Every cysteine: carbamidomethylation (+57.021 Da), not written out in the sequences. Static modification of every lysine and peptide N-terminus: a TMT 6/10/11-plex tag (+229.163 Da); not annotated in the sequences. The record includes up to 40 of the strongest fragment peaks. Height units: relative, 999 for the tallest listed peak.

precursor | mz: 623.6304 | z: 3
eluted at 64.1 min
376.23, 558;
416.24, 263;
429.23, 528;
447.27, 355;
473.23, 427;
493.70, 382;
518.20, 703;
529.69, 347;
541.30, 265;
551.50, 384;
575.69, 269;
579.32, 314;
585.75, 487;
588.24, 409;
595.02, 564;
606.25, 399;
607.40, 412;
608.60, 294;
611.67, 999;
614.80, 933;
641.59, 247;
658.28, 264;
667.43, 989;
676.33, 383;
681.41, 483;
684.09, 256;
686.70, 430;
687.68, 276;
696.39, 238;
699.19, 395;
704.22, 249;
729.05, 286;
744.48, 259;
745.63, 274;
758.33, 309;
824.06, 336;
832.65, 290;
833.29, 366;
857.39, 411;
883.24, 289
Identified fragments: b1 (416.24), b6²⁺ (493.70), y4 (518.20), b7²⁺ (551.50), b8²⁺ (595.02), b9²⁺ (676.33), y5 (681.41), b4 (758.33), b5 (857.39), y7 (883.24)
Rank 1: WINDVEDSYGQQW
Match probability: 90%
Runners-up: -
Modifications: only the fixed ones; Matched intensity: 26%; Taxon: Homo sapiens; Neutral mass: 1867.869 Da; Stretches of unproven order: I2-D4, G10-W13

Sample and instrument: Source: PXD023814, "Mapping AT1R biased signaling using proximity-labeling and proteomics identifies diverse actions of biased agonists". The specimen is from Homo sapiens. The sample: material: cells (streptavidin-enriched proximity-labeled proteins); genotype: doxycycline-inducible AT1R-APEX overexpression; extract: biotin-streptavidin enrichment; method: TMT multiplexed labeling, Orbitrap. The digesting enzyme was trypsin. Fragmentation used: CID. Fragment m/z values are accurate only to about 0.5.